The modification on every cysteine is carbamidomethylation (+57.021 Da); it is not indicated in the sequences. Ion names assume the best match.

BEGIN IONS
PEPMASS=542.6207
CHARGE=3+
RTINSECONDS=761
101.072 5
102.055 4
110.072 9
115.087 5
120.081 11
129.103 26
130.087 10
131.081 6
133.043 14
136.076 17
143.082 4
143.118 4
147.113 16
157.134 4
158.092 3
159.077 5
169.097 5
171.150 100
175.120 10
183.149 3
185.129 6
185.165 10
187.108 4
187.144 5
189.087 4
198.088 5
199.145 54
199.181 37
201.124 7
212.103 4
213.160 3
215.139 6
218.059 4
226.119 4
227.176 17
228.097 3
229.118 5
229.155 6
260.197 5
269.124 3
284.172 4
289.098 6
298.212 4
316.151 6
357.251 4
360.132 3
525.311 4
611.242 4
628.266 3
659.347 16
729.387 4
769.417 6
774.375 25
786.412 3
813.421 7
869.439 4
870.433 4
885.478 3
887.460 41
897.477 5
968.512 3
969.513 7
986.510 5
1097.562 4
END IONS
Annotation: y(1)+ 147.113; y(2)+ 260.197; y(4)+ 525.311; y(9)+ 969.513; y(11)+ 1097.562; b(2)+ 227.176; b(3)+ 298.212; b(9)+ 813.421; y(1)-H2O+ 129.103; y(1)-NH3+ 130.087; a(2)+ 199.181; immonium Q 101.072; immonium H 110.072; immonium C(cam) 133.043
Suggested sequence: ILAACGAGVNSSHQIK (99%)
Formula: C68H116N22O22S
Monoisotopic mass: 1624.8355 Da
Mass error: +2.9 ppm
Bonds covered: 8 of 15
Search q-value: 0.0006
Observed mass: 1624.840 Da

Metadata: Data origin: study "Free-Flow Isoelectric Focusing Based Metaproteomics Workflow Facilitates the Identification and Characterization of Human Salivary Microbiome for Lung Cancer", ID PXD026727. Proteins were digested with trypsin. Peptides were fragmented with HCD and the spectra were recorded on Q Exactive Plus.